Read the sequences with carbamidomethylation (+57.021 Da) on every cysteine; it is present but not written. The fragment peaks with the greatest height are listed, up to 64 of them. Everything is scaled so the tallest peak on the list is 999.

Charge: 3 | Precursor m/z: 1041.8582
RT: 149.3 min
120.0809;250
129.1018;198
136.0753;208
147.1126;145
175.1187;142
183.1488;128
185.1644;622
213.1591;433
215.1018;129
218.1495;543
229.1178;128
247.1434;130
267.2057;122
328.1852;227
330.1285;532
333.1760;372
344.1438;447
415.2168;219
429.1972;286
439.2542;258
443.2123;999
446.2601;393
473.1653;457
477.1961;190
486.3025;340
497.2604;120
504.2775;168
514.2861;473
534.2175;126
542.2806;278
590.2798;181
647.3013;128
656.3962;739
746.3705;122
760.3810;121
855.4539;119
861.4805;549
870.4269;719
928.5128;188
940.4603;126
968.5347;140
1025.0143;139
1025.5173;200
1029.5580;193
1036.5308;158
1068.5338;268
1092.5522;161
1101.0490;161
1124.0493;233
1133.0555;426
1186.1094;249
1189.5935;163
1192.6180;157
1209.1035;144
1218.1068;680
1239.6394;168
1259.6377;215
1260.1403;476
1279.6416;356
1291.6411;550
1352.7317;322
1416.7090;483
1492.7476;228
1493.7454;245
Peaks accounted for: -
Sequences that fit: not identified
Precursor neutral mass: 3122.553 Da

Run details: Sample conditions: organism: microbial mat metagenome (Epsilon- and Gammaproteobacteria); material: filamentous microbial biofilm; setting: shallow-water marine gas vent, about 3 m depth; extract: total protein, Laemmli buffer and urea, in-gel trypsin digest; method: label-free nanoLC-MS/MS, C18, Q Exactive HF, data-dependent acquisition. For digestion, trypsin was used.